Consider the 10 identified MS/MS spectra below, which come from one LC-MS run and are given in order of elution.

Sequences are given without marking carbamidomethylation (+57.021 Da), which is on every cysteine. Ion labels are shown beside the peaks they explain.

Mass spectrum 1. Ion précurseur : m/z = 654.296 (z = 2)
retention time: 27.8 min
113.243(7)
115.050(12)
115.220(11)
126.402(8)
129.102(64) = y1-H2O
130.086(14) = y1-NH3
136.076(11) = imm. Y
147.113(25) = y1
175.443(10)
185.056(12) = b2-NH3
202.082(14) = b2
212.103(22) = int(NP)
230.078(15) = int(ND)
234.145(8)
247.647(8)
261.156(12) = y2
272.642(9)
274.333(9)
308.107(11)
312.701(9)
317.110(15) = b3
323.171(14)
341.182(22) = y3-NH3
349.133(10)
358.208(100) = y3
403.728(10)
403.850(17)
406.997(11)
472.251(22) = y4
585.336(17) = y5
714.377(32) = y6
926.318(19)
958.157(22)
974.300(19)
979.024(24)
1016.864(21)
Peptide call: SNDNYELNPNK
Match confidence: very strong, 99%
Monoisotopic mass: 1306.5790 Da
Bond coverage: 8 of 10

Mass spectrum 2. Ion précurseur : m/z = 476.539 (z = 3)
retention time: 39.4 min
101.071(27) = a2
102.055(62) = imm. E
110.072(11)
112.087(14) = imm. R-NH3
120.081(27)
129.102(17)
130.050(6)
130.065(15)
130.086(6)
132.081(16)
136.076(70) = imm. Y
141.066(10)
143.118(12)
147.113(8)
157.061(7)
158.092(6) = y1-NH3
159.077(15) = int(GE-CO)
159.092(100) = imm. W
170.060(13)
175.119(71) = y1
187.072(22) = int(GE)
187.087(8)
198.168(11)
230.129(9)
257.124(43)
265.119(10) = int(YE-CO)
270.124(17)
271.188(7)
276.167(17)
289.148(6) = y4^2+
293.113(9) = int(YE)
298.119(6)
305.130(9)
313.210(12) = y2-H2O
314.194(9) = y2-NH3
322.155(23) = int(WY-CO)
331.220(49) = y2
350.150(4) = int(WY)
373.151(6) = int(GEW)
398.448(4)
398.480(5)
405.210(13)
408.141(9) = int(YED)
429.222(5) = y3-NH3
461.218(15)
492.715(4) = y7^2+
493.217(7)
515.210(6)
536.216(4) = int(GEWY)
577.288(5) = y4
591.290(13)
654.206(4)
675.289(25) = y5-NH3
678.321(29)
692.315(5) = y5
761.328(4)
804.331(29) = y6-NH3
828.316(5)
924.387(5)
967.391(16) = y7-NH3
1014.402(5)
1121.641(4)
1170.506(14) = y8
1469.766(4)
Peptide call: AGEWYEDMDRR
Match confidence: very strong, 99%
Monoisotopic mass: 1426.5936 Da
Bond coverage: 6 of 10

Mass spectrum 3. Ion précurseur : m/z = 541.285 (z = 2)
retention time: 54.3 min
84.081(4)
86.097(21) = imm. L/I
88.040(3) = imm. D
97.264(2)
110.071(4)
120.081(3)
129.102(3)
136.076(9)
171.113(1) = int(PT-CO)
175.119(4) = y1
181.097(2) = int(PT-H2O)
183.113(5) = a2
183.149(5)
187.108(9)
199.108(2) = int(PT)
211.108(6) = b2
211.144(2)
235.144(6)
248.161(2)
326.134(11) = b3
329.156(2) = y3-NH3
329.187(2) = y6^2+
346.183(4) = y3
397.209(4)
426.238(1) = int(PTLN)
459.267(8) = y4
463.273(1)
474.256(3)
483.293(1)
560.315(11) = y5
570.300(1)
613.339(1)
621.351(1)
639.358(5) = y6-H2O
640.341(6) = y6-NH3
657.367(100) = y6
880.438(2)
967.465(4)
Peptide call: (-17.03)-QVDVPTLNGR
Match confidence: very strong, 99%
Monoisotopic mass: 1080.5564 Da
Bond coverage: 7 of 9

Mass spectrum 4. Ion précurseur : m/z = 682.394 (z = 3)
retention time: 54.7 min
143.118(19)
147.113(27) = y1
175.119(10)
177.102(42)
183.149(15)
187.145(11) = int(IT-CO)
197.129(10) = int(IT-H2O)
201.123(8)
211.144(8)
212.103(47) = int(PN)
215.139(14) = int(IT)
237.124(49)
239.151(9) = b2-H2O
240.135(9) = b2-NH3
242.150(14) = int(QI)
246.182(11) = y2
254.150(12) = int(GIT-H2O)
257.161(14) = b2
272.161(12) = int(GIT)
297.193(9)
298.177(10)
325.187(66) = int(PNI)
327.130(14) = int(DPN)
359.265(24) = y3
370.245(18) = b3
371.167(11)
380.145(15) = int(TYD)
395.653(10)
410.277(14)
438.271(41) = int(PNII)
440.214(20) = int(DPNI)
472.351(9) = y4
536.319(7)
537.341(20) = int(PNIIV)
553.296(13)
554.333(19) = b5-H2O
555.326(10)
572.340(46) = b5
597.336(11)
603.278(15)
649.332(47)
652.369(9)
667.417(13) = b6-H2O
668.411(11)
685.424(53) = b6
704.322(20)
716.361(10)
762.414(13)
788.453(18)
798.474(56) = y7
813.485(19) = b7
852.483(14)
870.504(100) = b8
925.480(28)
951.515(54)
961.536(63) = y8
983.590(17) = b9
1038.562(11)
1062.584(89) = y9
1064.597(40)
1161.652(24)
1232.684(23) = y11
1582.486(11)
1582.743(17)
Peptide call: KQITTIQGITYDPNIIVK
Match confidence: very strong, 99%
Monoisotopic mass: 2044.1568 Da
Bond coverage: 13 of 17

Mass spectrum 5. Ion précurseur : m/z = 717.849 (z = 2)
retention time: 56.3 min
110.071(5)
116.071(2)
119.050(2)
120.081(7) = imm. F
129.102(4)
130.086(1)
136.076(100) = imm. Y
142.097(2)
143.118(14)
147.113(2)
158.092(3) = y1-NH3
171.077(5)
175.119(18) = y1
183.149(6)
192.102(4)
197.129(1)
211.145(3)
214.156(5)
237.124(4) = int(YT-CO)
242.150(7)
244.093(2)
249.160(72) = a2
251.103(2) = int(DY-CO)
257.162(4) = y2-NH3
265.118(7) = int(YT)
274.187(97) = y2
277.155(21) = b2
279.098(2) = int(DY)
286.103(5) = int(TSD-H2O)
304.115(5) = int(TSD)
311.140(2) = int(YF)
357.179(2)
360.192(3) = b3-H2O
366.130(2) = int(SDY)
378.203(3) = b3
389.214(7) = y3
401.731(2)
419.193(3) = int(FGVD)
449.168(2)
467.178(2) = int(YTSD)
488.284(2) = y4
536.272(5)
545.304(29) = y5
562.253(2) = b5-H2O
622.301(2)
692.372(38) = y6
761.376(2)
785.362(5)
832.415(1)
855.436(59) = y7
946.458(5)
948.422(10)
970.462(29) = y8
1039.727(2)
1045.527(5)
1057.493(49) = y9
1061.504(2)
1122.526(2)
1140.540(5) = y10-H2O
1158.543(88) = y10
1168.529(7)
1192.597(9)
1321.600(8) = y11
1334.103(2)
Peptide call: LYTSDYFGVDVR
Match confidence: very strong, 99%
Monoisotopic mass: 1433.6827 Da
Bond coverage: 11 of 11

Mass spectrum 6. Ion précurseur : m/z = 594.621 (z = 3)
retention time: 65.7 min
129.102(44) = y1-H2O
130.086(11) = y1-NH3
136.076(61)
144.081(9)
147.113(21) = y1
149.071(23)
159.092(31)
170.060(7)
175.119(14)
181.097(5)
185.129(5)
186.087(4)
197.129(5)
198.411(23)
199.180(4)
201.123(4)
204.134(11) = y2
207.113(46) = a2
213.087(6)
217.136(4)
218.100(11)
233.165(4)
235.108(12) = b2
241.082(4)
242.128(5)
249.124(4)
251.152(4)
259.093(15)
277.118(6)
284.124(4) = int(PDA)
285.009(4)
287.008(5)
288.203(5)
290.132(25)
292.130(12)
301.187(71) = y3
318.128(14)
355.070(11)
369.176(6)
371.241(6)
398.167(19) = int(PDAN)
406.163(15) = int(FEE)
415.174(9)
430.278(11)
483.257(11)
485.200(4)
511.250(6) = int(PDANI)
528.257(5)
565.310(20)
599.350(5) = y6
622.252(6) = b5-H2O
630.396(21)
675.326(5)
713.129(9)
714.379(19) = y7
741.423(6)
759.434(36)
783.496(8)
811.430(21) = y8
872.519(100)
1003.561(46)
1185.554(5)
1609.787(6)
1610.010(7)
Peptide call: SFEEFLMSPDANIPGK
Match confidence: strong, 90%
Monoisotopic mass: 1780.8342 Da
Bond coverage: 7 of 15
Likely interfering peptide: WMLESLAIAR (2+), giving 175.119 (y1); 318.128 (b2); 430.278 (y4); 630.396 (y6); 759.434 (y7); 872.519 (y8); 1003.561 (y9)

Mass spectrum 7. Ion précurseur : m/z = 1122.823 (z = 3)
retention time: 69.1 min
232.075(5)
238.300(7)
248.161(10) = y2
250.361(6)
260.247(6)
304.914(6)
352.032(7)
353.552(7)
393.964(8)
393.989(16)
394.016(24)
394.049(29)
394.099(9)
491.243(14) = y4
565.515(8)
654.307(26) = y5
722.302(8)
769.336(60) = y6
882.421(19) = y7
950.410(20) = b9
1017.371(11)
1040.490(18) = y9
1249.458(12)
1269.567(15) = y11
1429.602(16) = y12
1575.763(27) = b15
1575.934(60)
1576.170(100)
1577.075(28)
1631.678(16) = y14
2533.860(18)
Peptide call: VESGEYDGLVEVANICAMCNDSAIDYNETK
Match confidence: strong, 90%
Monoisotopic mass: 3365.4374 Da
Bond coverage: 11 of 29

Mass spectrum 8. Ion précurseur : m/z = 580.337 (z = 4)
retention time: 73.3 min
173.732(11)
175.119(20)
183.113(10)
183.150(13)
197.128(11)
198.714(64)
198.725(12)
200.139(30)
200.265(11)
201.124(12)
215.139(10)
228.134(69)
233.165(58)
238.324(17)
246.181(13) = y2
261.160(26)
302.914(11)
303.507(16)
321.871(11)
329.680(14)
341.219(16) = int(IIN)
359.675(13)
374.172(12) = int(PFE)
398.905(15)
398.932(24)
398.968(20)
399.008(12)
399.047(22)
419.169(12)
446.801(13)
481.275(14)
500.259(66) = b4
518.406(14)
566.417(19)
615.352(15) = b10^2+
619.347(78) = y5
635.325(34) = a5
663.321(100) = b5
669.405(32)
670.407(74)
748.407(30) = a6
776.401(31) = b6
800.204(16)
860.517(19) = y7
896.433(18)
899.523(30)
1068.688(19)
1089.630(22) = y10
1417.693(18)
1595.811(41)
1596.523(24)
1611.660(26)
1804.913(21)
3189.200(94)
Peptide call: SRQQYIINILSAAKIPFEVK
Match confidence: strong, 90%
Monoisotopic mass: 2317.3158 Da
Bond coverage: 7 of 19

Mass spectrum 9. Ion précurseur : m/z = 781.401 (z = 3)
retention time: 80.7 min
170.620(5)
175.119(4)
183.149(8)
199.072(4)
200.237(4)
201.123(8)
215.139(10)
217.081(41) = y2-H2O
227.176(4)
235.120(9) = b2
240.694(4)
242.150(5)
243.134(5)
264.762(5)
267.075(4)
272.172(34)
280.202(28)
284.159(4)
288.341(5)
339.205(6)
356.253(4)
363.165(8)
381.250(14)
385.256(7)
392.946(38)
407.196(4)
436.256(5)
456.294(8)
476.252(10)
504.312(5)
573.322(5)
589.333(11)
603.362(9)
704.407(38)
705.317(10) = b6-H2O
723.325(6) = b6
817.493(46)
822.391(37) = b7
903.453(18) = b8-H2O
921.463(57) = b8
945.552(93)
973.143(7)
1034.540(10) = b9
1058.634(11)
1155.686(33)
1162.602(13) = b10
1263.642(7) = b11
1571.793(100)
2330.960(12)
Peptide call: HPNLCTVVLQTSETTVTLIES
Match confidence: strong, 90%
Monoisotopic mass: 2341.1835 Da
Bond coverage: 7 of 20

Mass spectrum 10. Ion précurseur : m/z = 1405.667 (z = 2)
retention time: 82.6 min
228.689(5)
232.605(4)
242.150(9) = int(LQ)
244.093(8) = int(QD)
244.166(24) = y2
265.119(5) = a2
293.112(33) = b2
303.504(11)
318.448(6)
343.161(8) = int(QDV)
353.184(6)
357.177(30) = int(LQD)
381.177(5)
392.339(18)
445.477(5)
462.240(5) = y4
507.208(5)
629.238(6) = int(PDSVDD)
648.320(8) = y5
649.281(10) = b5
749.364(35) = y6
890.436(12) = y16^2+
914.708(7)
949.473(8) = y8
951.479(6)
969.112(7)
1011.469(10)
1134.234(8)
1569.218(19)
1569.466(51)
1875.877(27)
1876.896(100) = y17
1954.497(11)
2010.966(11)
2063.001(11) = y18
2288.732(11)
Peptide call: YELQDVWPDSVDDSVITVTWSMPK
Match confidence: strong, 90%
Monoisotopic mass: 2809.3157 Da
Bond coverage: 10 of 23

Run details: The sample is from Schistosoma mansoni. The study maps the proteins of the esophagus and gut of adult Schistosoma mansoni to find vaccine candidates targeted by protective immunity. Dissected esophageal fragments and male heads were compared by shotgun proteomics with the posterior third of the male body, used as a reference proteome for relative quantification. Sample details: material: esophageal fragment; time: adult, 45 days after mouse infection. The peptides result from digestion with trypsin.